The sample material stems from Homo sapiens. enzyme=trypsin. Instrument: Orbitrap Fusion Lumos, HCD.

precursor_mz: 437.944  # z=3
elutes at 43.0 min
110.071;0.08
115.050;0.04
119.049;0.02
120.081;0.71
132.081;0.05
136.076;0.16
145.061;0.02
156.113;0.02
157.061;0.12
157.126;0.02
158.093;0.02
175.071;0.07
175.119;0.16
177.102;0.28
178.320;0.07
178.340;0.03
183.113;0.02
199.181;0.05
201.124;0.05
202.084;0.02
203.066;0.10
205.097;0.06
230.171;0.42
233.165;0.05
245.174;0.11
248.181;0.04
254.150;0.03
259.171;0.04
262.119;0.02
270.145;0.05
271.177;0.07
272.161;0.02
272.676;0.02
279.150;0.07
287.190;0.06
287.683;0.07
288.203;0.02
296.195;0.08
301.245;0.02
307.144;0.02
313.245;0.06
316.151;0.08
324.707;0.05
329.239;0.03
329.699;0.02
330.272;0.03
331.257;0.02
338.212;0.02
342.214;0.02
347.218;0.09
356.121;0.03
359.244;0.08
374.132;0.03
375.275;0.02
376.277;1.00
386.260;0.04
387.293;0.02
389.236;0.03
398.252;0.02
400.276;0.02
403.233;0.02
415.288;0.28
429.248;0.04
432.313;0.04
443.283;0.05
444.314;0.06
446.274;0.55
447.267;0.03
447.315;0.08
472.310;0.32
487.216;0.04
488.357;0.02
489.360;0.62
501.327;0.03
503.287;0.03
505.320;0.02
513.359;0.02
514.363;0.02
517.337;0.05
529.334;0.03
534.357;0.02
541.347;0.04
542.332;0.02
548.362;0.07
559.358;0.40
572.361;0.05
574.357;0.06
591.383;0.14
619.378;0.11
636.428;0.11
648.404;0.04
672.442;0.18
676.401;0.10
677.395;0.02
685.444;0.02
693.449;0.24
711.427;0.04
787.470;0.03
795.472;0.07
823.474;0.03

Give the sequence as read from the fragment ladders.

The 3+ precursor ion, m/z 437.944, has neutral mass 1310.810 Da.

y series, reading in from the C-terminus, initial value water plus a proton (19.018):
y1 376.277: +357.259 = K(+229.16)
y2 489.360: +113.083 = L/I
y3 636.428: +147.068 = F
y4 693.449: +57.021 = G
End of the y ladder to MH+: 618.37 = an open gap

b series read N-terminus first; origin at a proton (1.007):
b2 415.288: +414.281 = a mass that would fit G + K(+229.16)
b3 472.310: +57.022 = G
b4 619.378: +147.068 = F
b5 676.401: +57.023 = G
b6 823.474: +147.073 = F
Delta mass, final b ion to full peptide (MH+ minus water): 470.33 = a mass that would fit K(+229.16) + L/I

Together the steps give [414.281 Da]GFGFLK[+229.1629], with each open stretch written as its mass. L = Leu or Ile.

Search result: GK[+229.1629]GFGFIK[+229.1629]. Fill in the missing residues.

GK[+229.1629] accounts for the 414.281 gap (calc. 414.279).
Its calculated mass is 1310.812 Da, and the precursor gives 1310.810.

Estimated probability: 99%
Fragment matches: 120.08: Imm-F, 177.10: int. GF-28, 205.10: int. GF, 230.17: cleaved tag, 262.12: int. GFG, 329.70: b(5)-18^2, 376.28: y(1), 387.29: a(2), 403.23: b(6)-18^2, 415.29: b(2), 444.31: a(3), 472.31: b(3), 489.36: y(2), 591.38: a(4), 619.38: b(4), 636.43: y(3), 648.40: a(5), 676.40: b(5), 693.45: y(4), 795.47: a(6), 823.47: b(6)